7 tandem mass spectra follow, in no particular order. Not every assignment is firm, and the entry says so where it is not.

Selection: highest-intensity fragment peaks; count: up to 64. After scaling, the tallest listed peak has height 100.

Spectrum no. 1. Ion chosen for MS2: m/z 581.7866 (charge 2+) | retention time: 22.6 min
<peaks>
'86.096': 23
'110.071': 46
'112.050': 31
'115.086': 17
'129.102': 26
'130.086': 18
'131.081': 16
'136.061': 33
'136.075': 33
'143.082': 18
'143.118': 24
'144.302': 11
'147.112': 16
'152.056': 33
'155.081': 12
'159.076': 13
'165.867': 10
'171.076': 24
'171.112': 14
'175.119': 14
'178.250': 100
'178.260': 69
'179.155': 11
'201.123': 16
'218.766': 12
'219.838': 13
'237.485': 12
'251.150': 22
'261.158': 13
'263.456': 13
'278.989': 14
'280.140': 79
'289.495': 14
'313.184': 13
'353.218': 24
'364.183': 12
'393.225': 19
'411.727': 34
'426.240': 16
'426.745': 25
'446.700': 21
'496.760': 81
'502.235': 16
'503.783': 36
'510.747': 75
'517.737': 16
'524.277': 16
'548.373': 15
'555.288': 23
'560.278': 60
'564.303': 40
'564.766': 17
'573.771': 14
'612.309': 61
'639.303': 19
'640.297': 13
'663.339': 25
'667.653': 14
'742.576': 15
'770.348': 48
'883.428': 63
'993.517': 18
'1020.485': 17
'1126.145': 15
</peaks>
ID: AAHLMDLAGNK with a sodium ion in place of a proton (+21.982 Da); the site is not settled - 90%
Observed mass: 1161.559 Da
Matched peaks:
<peaks>
'86.096': 23 (immonium L/I)
'110.071': 46 (immonium H)
'112.050': 31 (unknown)
'115.086': 17 (a2)
'129.102': 26 (y1-H2O)
'130.086': 18 (y1-NH3)
'131.081': 16 (unknown)
'136.061': 33 (unknown)
'136.075': 33 (unknown)
'143.082': 18 (b2)
'143.118': 24 (unknown)
'144.302': 11 (unknown)
'147.112': 16 (y1)
'152.056': 33 (unknown)
'155.081': 12 (unknown)
'159.076': 13 (unknown)
'165.867': 10 (unknown)
'171.076': 24 (unknown)
'171.112': 14 (unknown)
'175.119': 14 (unknown)
'178.250': 100 (unknown)
'178.260': 69 (unknown)
'179.155': 11 (unknown)
'201.123': 16 (unknown)
'218.766': 12 (unknown)
'219.838': 13 (unknown)
'237.485': 12 (unknown)
'251.150': 22 (unknown)
'261.158': 13 (y2)
'263.456': 13 (unknown)
'278.989': 14 (unknown)
'280.140': 79 (b3)
'289.495': 14 (unknown)
'313.184': 13 (unknown)
'353.218': 24 (unknown)
'364.183': 12 (unknown)
'393.225': 19 (b4)
'411.727': 34 (unknown)
'426.240': 16 (unknown)
'426.745': 25 (unknown)
'446.700': 21 (unknown)
'496.760': 81 (unknown)
'502.235': 16 (y9-NH3^2)
'503.783': 36 (unknown)
'510.747': 75 (y9^2)
'517.737': 16 (unknown)
'524.277': 16 (unknown)
'548.373': 15 (unknown)
'555.288': 23 (unknown)
'560.278': 60 (unknown)
'564.303': 40 (unknown)
'564.766': 17 (unknown)
'573.771': 14 (unknown)
'612.309': 61 (unknown)
'639.303': 19 (y6)
'640.297': 13 (unknown)
'663.339': 25 (unknown)
'667.653': 14 (unknown)
'742.576': 15 (unknown)
'770.348': 48 (y7)
'883.428': 63 (y8)
'993.517': 18 (unknown)
'1020.485': 17 (y9)
'1126.145': 15 (unknown)
</peaks>

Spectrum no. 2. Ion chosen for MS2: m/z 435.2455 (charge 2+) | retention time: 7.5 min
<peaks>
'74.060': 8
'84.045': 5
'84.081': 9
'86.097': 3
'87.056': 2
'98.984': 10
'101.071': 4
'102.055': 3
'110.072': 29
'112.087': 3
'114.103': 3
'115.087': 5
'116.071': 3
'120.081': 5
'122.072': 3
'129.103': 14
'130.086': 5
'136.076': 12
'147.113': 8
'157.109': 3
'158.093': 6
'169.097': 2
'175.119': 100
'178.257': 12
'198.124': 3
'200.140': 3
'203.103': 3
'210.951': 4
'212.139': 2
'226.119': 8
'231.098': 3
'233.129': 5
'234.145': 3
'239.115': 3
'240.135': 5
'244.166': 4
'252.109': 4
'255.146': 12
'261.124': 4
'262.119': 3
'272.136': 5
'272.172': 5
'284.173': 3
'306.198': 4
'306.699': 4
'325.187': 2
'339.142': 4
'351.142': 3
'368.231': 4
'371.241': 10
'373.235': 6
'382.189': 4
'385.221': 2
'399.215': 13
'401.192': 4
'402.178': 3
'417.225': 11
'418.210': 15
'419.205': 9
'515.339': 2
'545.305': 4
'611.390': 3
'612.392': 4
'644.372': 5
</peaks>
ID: not identified
Observed mass: 868.476 Da

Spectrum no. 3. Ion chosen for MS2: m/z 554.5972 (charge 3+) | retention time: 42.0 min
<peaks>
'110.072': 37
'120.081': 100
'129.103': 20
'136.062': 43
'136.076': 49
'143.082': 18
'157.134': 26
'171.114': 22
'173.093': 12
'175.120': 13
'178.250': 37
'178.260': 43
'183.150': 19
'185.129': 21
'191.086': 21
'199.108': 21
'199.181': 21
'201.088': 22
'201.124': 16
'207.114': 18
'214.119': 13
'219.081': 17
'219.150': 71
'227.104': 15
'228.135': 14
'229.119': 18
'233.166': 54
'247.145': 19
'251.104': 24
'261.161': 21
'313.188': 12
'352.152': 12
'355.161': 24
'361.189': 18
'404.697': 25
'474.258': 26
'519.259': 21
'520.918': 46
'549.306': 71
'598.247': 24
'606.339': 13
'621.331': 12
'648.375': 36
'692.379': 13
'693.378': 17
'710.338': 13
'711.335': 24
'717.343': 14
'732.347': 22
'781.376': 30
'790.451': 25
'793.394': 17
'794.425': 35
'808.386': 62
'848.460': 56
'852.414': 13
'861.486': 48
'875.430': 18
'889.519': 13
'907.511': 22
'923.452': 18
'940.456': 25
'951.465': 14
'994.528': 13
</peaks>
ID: TPEELFHPLGADSQV and a sodium ion in place of a proton (+21.982 Da), position not fixed by the fragments - 40%
Observed mass: 1660.770 Da
Matched peaks:
<peaks>
'110.072': 37 (immonium H)
'120.081': 100 (immonium F)
'129.103': 20 (unknown)
'136.062': 43 (unknown)
'136.076': 49 (unknown)
'143.082': 18 (unknown)
'157.134': 26 (unknown)
'171.114': 22 (a2)
'173.093': 12 (unknown)
'175.120': 13 (unknown)
'178.250': 37 (unknown)
'178.260': 43 (unknown)
'183.150': 19 (unknown)
'185.129': 21 (unknown)
'191.086': 21 (unknown)
'199.108': 21 (b2)
'199.181': 21 (unknown)
'201.088': 22 (unknown)
'201.124': 16 (unknown)
'207.114': 18 (unknown)
'214.119': 13 (unknown)
'219.081': 17 (unknown)
'219.150': 71 (unknown)
'227.104': 15 (unknown)
'228.135': 14 (y2-H2O)
'229.119': 18 (y2-NH3)
'233.166': 54 (unknown)
'247.145': 19 (unknown)
'251.104': 24 (unknown)
'261.161': 21 (unknown)
'313.188': 12 (unknown)
'352.152': 12 (unknown)
'355.161': 24 (unknown)
'361.189': 18 (unknown)
'404.697': 25 (unknown)
'474.258': 26 (unknown)
'519.259': 21 (unknown)
'520.918': 46 (y14^3)
'549.306': 71 (unknown)
'598.247': 24 (y6)
'606.339': 13 (unknown)
'621.331': 12 (unknown)
'648.375': 36 (unknown)
'692.379': 13 (unknown)
'693.378': 17 (unknown)
'710.338': 13 (unknown)
'711.335': 24 (y7)
'717.343': 14 (b6)
'732.347': 22 (y13^2)
'781.376': 30 (unknown)
'790.451': 25 (unknown)
'793.394': 17 (unknown)
'794.425': 35 (unknown)
'808.386': 62 (y8)
'848.460': 56 (unknown)
'852.414': 13 (unknown)
'861.486': 48 (unknown)
'875.430': 18 (unknown)
'889.519': 13 (unknown)
'907.511': 22 (unknown)
'923.452': 18 (unknown)
'940.456': 25 (unknown)
'951.465': 14 (b8)
'994.528': 13 (unknown)
</peaks>

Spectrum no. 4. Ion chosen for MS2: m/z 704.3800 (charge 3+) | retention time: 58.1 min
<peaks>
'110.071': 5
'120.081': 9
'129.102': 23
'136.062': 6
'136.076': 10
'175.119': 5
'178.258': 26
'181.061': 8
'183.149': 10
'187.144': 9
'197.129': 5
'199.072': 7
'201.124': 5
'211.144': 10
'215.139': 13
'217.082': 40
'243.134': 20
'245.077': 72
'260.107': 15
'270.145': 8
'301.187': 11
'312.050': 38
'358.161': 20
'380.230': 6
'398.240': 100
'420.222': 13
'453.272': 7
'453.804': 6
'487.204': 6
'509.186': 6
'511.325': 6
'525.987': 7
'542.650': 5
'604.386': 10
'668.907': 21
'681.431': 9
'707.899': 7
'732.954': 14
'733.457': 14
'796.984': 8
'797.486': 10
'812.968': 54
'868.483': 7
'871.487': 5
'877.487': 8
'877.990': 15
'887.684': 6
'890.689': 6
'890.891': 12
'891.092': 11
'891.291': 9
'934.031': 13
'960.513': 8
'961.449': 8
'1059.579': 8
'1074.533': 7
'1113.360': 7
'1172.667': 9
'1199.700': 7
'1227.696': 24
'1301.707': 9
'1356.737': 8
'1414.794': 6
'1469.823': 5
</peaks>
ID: DELEPLLELVEQGIIPPGK + a sodium ion in place of a proton (+21.982 Da) (site open) - 90%
Observed mass: 2110.118 Da
Matched peaks:
<peaks>
'110.071': 5 (unknown)
'120.081': 9 (unknown)
'129.102': 23 (y1-H2O)
'136.062': 6 (unknown)
'136.076': 10 (unknown)
'175.119': 5 (unknown)
'178.258': 26 (unknown)
'181.061': 8 (unknown)
'183.149': 10 (internal PL-CO)
'187.144': 9 (unknown)
'197.129': 5 (unknown)
'199.072': 7 (unknown)
'201.124': 5 (unknown)
'211.144': 10 (internal PL)
'215.139': 13 (internal EL-CO)
'217.082': 40 (a2)
'243.134': 20 (internal EL)
'245.077': 72 (b2)
'260.107': 15 (unknown)
'270.145': 8 (unknown)
'301.187': 11 (y3)
'312.050': 38 (unknown)
'358.161': 20 (b3)
'380.230': 6 (y4-H2O)
'398.240': 100 (y4)
'420.222': 13 (unknown)
'453.272': 7 (internal LEPL)
'453.804': 6 (unknown)
'487.204': 6 (b4)
'509.186': 6 (unknown)
'511.325': 6 (y5)
'525.987': 7 (unknown)
'542.650': 5 (unknown)
'604.386': 10 (unknown)
'668.907': 21 (unknown)
'681.431': 9 (y7)
'707.899': 7 (y13^2)
'732.954': 14 (unknown)
'733.457': 14 (unknown)
'796.984': 8 (unknown)
'797.486': 10 (unknown)
'812.968': 54 (y15^2)
'868.483': 7 (y16-H2O^2)
'871.487': 5 (unknown)
'877.487': 8 (y16^2)
'877.990': 15 (y16^2 iso1)
'887.684': 6 (unknown)
'890.689': 6 (unknown)
'890.891': 12 (unknown)
'891.092': 11 (unknown)
'891.291': 9 (unknown)
'934.031': 13 (y17^2)
'960.513': 8 (y9)
'961.449': 8 (unknown)
'1059.579': 8 (y10)
'1074.533': 7 (unknown)
'1113.360': 7 (unknown)
'1172.667': 9 (y11)
'1199.700': 7 (unknown)
'1227.696': 24 (unknown)
'1301.707': 9 (y12)
'1356.737': 8 (unknown)
'1414.794': 6 (y13)
'1469.823': 5 (unknown)
</peaks>

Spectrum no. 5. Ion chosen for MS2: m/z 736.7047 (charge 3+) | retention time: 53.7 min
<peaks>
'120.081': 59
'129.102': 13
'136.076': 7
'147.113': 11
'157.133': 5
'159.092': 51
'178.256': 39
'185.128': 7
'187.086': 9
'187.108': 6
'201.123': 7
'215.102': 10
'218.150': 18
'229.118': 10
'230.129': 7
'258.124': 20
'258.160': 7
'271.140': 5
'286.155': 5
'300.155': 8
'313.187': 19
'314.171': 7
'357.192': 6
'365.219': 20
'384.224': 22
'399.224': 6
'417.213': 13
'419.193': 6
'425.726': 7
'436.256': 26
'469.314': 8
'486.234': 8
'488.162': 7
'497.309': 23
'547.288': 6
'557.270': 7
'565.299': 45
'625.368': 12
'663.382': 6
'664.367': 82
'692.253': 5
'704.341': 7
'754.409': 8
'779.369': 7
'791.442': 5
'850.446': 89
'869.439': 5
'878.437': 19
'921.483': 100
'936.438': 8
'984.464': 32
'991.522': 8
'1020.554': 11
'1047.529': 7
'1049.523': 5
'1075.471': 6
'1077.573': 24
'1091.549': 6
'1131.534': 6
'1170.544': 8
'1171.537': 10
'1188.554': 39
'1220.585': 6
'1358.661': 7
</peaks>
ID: LAQALQEDDFGVAWVEAFAK - 99%
Formula: C102H150N24O31; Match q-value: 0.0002; Observed mass: 2207.092 Da
Matched peaks:
<peaks>
'120.081': 59 (immonium F)
'129.102': 13 (y1-H2O)
'136.076': 7 (unknown)
'147.113': 11 (y1)
'157.133': 5 (a2)
'159.092': 51 (immonium W)
'178.256': 39 (unknown)
'185.128': 7 (b2)
'187.086': 9 (unknown)
'187.108': 6 (unknown)
'201.123': 7 (y2-NH3)
'215.102': 10 (unknown)
'218.150': 18 (y2)
'229.118': 10 (internal VE)
'230.129': 7 (internal AW-CO)
'258.124': 20 (internal AW)
'258.160': 7 (internal WV-CO)
'271.140': 5 (internal AQA)
'286.155': 5 (internal WV)
'300.155': 8 (internal VEA)
'313.187': 19 (b3)
'314.171': 7 (unknown)
'357.192': 6 (internal VAW)
'365.219': 20 (y3)
'384.224': 22 (b4)
'399.224': 6 (unknown)
'417.213': 13 (y7-NH3^2)
'419.193': 6 (internal DFGV)
'425.726': 7 (y7^2)
'436.256': 26 (y4)
'469.314': 8 (a5)
'486.234': 8 (internal AWVE)
'488.162': 7 (internal QEDD)
'497.309': 23 (b5)
'547.288': 6 (y5-H2O)
'557.270': 7 (unknown)
'565.299': 45 (y5)
'625.368': 12 (b6)
'663.382': 6 (unknown)
'664.367': 82 (y6)
'692.253': 5 (unknown)
'704.341': 7 (unknown)
'754.409': 8 (b7)
'779.369': 7 (unknown)
'791.442': 5 (unknown)
'850.446': 89 (y7)
'869.439': 5 (b8)
'878.437': 19 (unknown)
'921.483': 100 (y8)
'936.438': 8 (unknown)
'984.464': 32 (b9)
'991.522': 8 (unknown)
'1020.554': 11 (y9)
'1047.529': 7 (unknown)
'1049.523': 5 (unknown)
'1075.471': 6 (unknown)
'1077.573': 24 (y10)
'1091.549': 6 (unknown)
'1131.534': 6 (b10)
'1170.544': 8 (b11-H2O)
'1171.537': 10 (b11-NH3)
'1188.554': 39 (b11)
'1220.585': 6 (unknown)
'1358.661': 7 (b13)
</peaks>

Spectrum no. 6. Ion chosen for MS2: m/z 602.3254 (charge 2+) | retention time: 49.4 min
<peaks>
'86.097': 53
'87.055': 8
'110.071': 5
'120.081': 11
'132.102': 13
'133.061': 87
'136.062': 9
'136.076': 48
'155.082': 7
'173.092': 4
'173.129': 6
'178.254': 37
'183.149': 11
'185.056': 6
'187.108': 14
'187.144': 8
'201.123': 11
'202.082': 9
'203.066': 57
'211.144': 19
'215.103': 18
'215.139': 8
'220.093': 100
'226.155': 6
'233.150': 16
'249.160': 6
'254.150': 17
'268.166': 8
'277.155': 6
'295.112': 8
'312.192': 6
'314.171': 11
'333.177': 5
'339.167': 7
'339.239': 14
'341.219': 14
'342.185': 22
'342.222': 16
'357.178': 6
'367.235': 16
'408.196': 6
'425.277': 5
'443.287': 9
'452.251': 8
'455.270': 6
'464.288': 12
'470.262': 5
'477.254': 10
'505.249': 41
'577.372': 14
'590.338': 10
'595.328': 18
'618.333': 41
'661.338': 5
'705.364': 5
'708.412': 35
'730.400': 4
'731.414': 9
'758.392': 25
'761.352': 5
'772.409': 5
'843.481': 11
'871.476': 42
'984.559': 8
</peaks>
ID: IPGVPIMYISN - 99%
Formula: C56H90N12O15S; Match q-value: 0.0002; Observed mass: 1202.636 Da
Matched peaks:
<peaks>
'86.097': 53 (immonium L/I)
'87.055': 8 (immonium N)
'110.071': 5 (unknown)
'120.081': 11 (unknown)
'132.102': 13 (unknown)
'133.061': 87 (y1)
'136.062': 9 (unknown)
'136.076': 48 (immonium Y)
'155.082': 7 (internal PG)
'173.092': 4 (unknown)
'173.129': 6 (internal IS-CO)
'178.254': 37 (unknown)
'183.149': 11 (a2)
'185.056': 6 (unknown)
'187.108': 14 (unknown)
'187.144': 8 (unknown)
'201.123': 11 (internal IS)
'202.082': 9 (y2-H2O)
'203.066': 57 (y2-NH3)
'211.144': 19 (b2)
'215.103': 18 (unknown)
'215.139': 8 (unknown)
'220.093': 100 (y2)
'226.155': 6 (unknown)
'233.150': 16 (unknown)
'249.160': 6 (internal YI-CO)
'254.150': 17 (internal PGV)
'268.166': 8 (b3)
'277.155': 6 (internal YI)
'295.112': 8 (internal MY)
'312.192': 6 (unknown)
'314.171': 11 (unknown)
'333.177': 5 (y3)
'339.167': 7 (unknown)
'339.239': 14 (a4)
'341.219': 14 (unknown)
'342.185': 22 (internal PIM)
'342.222': 16 (unknown)
'357.178': 6 (unknown)
'367.235': 16 (b4)
'408.196': 6 (internal IMY)
'425.277': 5 (unknown)
'443.287': 9 (unknown)
'452.251': 8 (unknown)
'455.270': 6 (unknown)
'464.288': 12 (b5)
'470.262': 5 (unknown)
'477.254': 10 (unknown)
'505.249': 41 (internal PIMY)
'577.372': 14 (b6)
'590.338': 10 (unknown)
'595.328': 18 (internal PGVPIM)
'618.333': 41 (internal PIMYI)
'661.338': 5 (unknown)
'705.364': 5 (internal PIMYIS)
'708.412': 35 (b7)
'730.400': 4 (unknown)
'731.414': 9 (unknown)
'758.392': 25 (unknown)
'761.352': 5 (unknown)
'772.409': 5 (unknown)
'843.481': 11 (a8)
'871.476': 42 (b8)
'984.559': 8 (b9)
</peaks>

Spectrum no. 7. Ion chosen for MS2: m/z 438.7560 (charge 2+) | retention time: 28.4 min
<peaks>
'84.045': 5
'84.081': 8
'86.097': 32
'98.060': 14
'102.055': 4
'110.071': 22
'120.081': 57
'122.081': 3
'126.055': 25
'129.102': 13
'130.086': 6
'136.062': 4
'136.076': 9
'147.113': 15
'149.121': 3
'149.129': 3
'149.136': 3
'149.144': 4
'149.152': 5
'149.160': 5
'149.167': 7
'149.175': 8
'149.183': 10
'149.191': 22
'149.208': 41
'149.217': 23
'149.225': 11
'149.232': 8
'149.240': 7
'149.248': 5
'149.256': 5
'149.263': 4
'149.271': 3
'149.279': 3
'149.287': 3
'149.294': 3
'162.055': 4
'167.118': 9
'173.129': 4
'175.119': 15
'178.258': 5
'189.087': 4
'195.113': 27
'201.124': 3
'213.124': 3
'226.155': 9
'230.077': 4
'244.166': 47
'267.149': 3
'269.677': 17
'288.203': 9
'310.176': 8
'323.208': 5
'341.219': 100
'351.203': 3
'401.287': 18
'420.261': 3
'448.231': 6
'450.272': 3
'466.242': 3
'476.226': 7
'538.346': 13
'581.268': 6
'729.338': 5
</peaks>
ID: QN[Ammonia-loss]IHLIR - 30% or Q[Ammonia-loss]NIHLIR - 15%
Observed mass: 875.497 Da
Matched peaks, assuming the first:
<peaks>
'84.045': 5 (immonium Q-NH3)
'84.081': 8 (unknown)
'86.097': 32 (immonium L/I)
'98.060': 14 (unknown)
'102.055': 4 (unknown)
'110.071': 22 (immonium H)
'120.081': 57 (unknown)
'122.081': 3 (unknown)
'126.055': 25 (unknown)
'129.102': 13 (unknown)
'130.086': 6 (unknown)
'136.062': 4 (unknown)
'136.076': 9 (unknown)
'147.113': 15 (unknown)
'149.121': 3 (unknown)
'149.129': 3 (unknown)
'149.136': 3 (unknown)
'149.144': 4 (unknown)
'149.152': 5 (unknown)
'149.160': 5 (unknown)
'149.167': 7 (unknown)
'149.175': 8 (unknown)
'149.183': 10 (unknown)
'149.191': 22 (unknown)
'149.208': 41 (unknown)
'149.217': 23 (unknown)
'149.225': 11 (unknown)
'149.232': 8 (unknown)
'149.240': 7 (unknown)
'149.248': 5 (unknown)
'149.256': 5 (unknown)
'149.263': 4 (unknown)
'149.271': 3 (unknown)
'149.279': 3 (unknown)
'149.287': 3 (unknown)
'149.294': 3 (unknown)
'162.055': 4 (unknown)
'167.118': 9 (unknown)
'173.129': 4 (unknown)
'175.119': 15 (y1)
'178.258': 5 (unknown)
'189.087': 4 (unknown)
'195.113': 27 (unknown)
'201.124': 3 (unknown)
'213.124': 3 (unknown)
'226.155': 9 (unknown)
'230.077': 4 (unknown)
'244.166': 47 (unknown)
'267.149': 3 (unknown)
'269.677': 17 (y4^2)
'288.203': 9 (y2)
'310.176': 8 (unknown)
'323.208': 5 (unknown)
'341.219': 100 (unknown)
'351.203': 3 (unknown)
'401.287': 18 (y3)
'420.261': 3 (unknown)
'448.231': 6 (a4)
'450.272': 3 (unknown)
'466.242': 3 (unknown)
'476.226': 7 (b4)
'538.346': 13 (y4)
'581.268': 6 (unknown)
'729.338': 5 (unknown)
</peaks>

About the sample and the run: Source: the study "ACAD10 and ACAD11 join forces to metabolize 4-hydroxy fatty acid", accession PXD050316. Sample source (organism): Homo sapiens. Sample details: material: cell lysate affinity pull-down; extract: anti-HA pull-down. enzyme=trypsin. Fragmentation by HCD; spectra measured on Orbitrap Fusion Lumos.